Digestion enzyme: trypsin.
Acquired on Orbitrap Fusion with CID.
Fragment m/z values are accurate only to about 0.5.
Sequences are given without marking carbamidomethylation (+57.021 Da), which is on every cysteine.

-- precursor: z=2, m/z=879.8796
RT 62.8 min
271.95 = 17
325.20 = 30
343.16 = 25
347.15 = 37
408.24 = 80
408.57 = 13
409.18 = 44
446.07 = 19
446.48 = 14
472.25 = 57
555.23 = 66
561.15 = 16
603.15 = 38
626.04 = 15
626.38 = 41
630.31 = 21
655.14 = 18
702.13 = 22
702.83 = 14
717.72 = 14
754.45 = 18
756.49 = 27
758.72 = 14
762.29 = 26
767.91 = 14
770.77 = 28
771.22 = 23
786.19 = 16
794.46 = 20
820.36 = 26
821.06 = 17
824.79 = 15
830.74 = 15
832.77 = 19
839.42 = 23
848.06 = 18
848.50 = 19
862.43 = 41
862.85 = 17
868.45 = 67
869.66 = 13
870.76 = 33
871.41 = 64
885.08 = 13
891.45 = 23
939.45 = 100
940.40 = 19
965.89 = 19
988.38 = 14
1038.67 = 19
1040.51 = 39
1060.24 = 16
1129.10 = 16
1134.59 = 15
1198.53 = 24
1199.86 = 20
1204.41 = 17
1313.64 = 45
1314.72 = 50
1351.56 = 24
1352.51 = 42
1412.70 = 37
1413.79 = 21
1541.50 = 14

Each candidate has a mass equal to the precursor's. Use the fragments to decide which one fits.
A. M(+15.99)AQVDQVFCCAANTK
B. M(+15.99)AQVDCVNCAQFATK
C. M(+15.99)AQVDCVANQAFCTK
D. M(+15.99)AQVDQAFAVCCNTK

M(+15.99)AQVDCVANQAFCTK, choice C. Count the b and y ions that match: 8 for A, 10 for B, 18 for C and 7 for D.

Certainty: almost certain, 99%
Labelled peaks: 939.45 (y8), 408.24 (y3), 868.45 (y7), 555.23 (y4), 1313.64 (y11), 626.38 (y5), 347.15 (b3), 1412.70 (y12), 870.76 (precursor-H2O²⁺), 820.36 (b7), 1198.53 (y10), 1351.56 (b12), 891.45 (b8), 1413.79 (y12+i), 1038.67 (y9), 940.40 (y8+i), 754.45 (y6), 1204.41 (b11), 561.15 (b5), 988.38 (b9-NH3)